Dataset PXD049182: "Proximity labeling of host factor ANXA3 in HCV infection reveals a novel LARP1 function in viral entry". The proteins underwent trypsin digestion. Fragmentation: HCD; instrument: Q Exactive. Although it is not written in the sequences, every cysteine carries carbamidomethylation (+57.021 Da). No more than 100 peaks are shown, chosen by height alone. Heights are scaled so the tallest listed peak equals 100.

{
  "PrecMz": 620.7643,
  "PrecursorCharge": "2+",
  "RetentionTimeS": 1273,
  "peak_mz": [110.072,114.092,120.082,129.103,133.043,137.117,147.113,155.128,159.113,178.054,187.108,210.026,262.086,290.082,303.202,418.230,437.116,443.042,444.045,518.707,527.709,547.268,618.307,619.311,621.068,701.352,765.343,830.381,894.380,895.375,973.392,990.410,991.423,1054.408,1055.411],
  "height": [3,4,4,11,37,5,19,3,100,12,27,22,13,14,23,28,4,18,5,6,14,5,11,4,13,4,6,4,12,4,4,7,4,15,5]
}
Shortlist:
1) SVCEM(ox)AEN(deam)GVK	secure
Mods: oxidation on M5 and deamidation on N8
Calculated mass: 1239.5111 Da
Mass error: +2.3 ppm
Share of listed intensity explained: 79%
Bonds covered: 8 of 10
Protein: Perilipin-2 (PLIN2, Q99541)
Residues: 45-55
Stretches of unproven order: S1-V2, G9-V10
Assignments: y1-H2O at 129.103, immonium C(cam) at 133.043, y1 at 147.113, a2 at 159.113, b2 at 187.108, int. CE-CO at 262.086, int. CE at 290.082, y3 at 303.202, y4 at 418.230, int. CEM(ox) at 437.116, y9-H2O^2 at 518.707, y9^2 at 527.709, y5 at 547.268, y6 at 618.307, y6+i at 619.311, y7 at 765.343, y8-CH4SO at 830.381, y8 at 894.380, y8+i at 895.375, y9-CH4SO at 990.410, y9 at 1054.408, y9+i at 1055.411